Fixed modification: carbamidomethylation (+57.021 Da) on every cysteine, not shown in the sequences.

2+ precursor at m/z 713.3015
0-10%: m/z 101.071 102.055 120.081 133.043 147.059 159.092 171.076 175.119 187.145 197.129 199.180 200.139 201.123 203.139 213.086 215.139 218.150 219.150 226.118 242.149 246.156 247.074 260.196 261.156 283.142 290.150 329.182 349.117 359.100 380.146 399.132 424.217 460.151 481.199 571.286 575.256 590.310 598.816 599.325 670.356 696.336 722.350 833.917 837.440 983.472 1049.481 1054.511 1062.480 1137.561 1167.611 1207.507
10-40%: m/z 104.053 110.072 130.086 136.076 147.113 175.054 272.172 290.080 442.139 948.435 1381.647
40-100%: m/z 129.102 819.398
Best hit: [Carbamyl]-MDSTEPPYSEAR, 90%
Elemental formula: C58H88N16O24S; Theoretical neutral mass: 1424.5878 Da; Precursor error: +0.4 ppm; Explained intensity: 41%; Bond coverage: 8 of 11; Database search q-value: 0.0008; Neutral mass: 1424.588 Da
Interpreted peaks: 102.055 imm(E), 104.053 imm(M), 136.076 imm(Y), 147.059 a1, 175.054 b1, 175.119 y1, 246.156 y2, 290.080 b2, 349.117 a3, 359.100 b3-H2O, 380.146 YSE internal, 460.151 b4-H2O, 722.350 y6, 819.398 y7, 948.435 y8, 1049.481 y9

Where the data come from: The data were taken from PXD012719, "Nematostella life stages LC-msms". Sampled organism(s): Nematostella vectensis. The sample was digested using trypsin. Data were collected on Q Exactive. Charge deconvolution was applied to those fragments whose charge was readable.